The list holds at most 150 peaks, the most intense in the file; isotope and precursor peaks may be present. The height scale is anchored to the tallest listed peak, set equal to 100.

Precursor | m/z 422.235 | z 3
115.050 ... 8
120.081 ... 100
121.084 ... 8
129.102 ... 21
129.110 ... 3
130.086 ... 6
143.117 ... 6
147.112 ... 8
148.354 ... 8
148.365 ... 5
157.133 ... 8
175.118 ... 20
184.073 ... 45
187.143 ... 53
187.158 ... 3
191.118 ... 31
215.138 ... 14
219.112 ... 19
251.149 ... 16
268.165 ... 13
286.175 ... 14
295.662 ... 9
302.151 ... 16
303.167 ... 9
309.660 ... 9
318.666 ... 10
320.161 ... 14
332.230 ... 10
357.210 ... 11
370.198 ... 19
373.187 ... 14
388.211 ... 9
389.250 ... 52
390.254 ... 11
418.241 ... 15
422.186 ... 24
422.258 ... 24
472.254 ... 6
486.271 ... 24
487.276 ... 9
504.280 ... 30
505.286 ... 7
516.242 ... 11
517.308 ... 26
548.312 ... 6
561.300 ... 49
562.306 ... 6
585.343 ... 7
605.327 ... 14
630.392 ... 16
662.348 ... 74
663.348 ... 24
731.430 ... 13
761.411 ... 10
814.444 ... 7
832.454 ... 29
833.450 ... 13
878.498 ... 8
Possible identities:
#1 FATIAVTGDK(+114.04)K [0.99]
Mods: a diglycine remnant of ubiquitin on K10 | Bond coverage: 9 of 10 | Cleavage: one end was not made by the enzyme
Fragment assignments:
mz,ion
120.081,imm(F)
121.084,imm(F) isotope
129.102,y1-H2O
130.086,y1-NH3
147.112,y1
187.143,internal TI-CO
191.118,a2
215.138,internal TI
219.112,b2
268.165,internal ATI-H2O
286.175,internal ATI
302.151,b3-H2O
320.161,b3
357.210,internal ATIA
389.250,y2
390.254,y2 isotope
486.271,b5-H2O
487.276,b5-H2O isotope
504.280,b5
505.286,b5 isotope
516.242,internal TGDK(+114.04)
561.300,y4
562.306,y4 isotope
585.343,b6-H2O
662.348,y5
663.348,y5 isotope
761.411,b8
814.444,y7-H2O
832.454,y7

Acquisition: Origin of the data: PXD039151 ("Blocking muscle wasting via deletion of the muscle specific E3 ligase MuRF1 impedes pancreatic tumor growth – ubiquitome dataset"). This one is from Mus musculus. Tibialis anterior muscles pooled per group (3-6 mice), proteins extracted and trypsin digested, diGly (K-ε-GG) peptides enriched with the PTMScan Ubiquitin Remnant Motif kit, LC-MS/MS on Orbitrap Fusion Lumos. Protease: trypsin. Acquisition details: instrument Orbitrap Fusion Lumos, fragmentation HCD.